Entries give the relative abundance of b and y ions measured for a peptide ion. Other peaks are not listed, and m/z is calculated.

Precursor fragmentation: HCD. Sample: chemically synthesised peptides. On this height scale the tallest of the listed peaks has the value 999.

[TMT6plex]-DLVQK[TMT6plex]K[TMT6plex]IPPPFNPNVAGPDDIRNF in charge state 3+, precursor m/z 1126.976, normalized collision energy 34
280.13 20 y(2)
345.20 140 b(1)
436.23 40 y(3)
458.28 80 b(2)
521.84 30 b(5)^2
549.31 609 y(4)
557.35 80 b(3)
657.83 10 y(12)^2
664.34 150 y(5)
685.41 40 b(4)
700.47 999 b(6)^2
757.01 769 b(7)^2
805.53 80 b(8)^2
836.91 10 y(15)^2
854.06 10 b(9)^2
876.42 30 y(7)
885.43 100 y(16)^2
933.44 80 y(8)
933.96 100 y(17)^2
1004.48 100 y(9)
1033.14 50 b(12)^2
1042.67 60 b(5)
1103.55 30 y(10)
1138.69 20 b(14)^2
1217.59 10 y(11)
1314.64 120 y(12)
1399.92 130 b(6)
1428.69 20 y(13)
1513.01 110 b(7)
1672.81 40 y(15)
1769.86 40 y(16)
1866.91 140 y(17)

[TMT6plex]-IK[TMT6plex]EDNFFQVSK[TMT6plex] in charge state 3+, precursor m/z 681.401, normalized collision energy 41
343.25 130 b(1)
350.76 50 b(2)^2
376.28 300 y(1)
415.28 70 b(3)^2
463.31 759 y(2)
472.79 999 b(4)^2
529.82 639 b(5)^2
562.38 450 y(3)
603.35 370 b(6)^2
676.88 200 b(7)^2
690.43 260 y(4)
700.51 30 b(2)
740.91 170 b(8)^2
790.45 70 b(9)^2
837.50 170 y(5)
850.47 30 y(10)^2
944.58 150 b(4)
984.57 40 y(6)
1058.62 130 b(5)
1098.61 60 y(7)
1205.69 70 b(6)
1213.64 30 y(8)
1342.68 10 y(9)
1352.76 30 b(7)
1480.82 20 b(8)

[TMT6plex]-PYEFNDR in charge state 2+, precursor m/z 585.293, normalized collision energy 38
175.12 999 y(1)
290.15 50 y(2)
404.19 30 y(3)
490.29 140 b(2)
551.26 160 y(4)
619.33 290 b(3)
680.30 40 y(5)
766.40 80 b(4)
843.36 40 y(6)
880.44 50 b(5)
995.47 200 b(6)

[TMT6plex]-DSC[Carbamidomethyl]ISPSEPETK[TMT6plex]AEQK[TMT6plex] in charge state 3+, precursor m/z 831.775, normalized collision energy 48
345.20 719 b(1)
376.28 310 y(1)
432.23 460 b(2)
504.33 220 y(2)
581.86 30 y(6)^2
592.26 999 b(3)
633.38 110 y(3)
694.91 50 y(8)^2
704.41 150 y(4)
705.34 250 b(4)
759.43 10 y(9)^2
792.38 240 b(5)
976.46 50 b(7)
1031.55 20 y(14)^2
1105.50 50 b(8)

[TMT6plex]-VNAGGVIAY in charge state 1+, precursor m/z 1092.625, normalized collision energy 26
329.24 130 b(1)
443.28 130 b(2)
514.32 190 b(3)
571.34 120 b(4)
628.36 210 b(5)
727.43 909 b(6)
764.39 40 y(8)
840.51 999 b(7)
911.55 819 b(8)

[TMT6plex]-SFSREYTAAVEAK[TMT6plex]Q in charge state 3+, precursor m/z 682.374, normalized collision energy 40
147.08 579 y(1)
317.20 390 b(1)
354.21 310 b(4)^2
418.73 280 b(5)^2
464.27 380 b(2)
504.33 579 y(2)
550.78 190 b(7)^2
551.30 420 b(3)
575.37 999 y(3)
586.30 450 b(8)^2
621.82 749 b(9)^2
671.35 340 b(10)^2
704.41 889 y(4)
735.87 340 b(11)^2
771.39 190 b(12)^2
791.43 190 y(12)^2
803.48 490 y(5)
874.52 310 y(6)
1242.63 210 b(9)
1470.74 120 b(11)

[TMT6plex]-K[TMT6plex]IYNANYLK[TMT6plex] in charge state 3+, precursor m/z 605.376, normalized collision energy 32
294.22 220 b(1)^2
350.76 400 b(2)^2
376.28 799 y(1)
432.29 320 b(3)^2
489.31 410 b(4)^2
489.36 490 y(2)
524.83 579 b(5)^2
581.85 999 b(6)^2
652.42 490 y(3)
663.38 659 b(7)^2
719.93 220 b(8)^2
766.47 410 y(4)
837.50 290 y(5)
951.55 170 y(6)
977.62 130 b(4)
1114.61 160 y(7)

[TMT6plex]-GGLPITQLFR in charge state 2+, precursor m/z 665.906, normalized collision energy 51
175.12 290 y(1)
287.19 120 b(1)
322.19 50 y(2)
344.21 430 b(2)
435.27 20 y(3)
457.30 999 b(3)
554.35 100 b(4)
563.33 20 y(4)
664.38 20 y(5)
667.43 130 b(5)
768.48 30 b(6)
874.51 30 y(7)

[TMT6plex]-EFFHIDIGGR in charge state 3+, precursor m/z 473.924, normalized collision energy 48
175.12 170 y(1)
232.14 30 y(2)
289.16 120 y(3)
359.21 999 b(1)
395.71 10 b(4)^2
402.25 529 y(4)
506.28 799 b(2)
517.27 190 y(5)
630.36 70 y(6)
653.35 270 b(3)
767.42 10 y(7)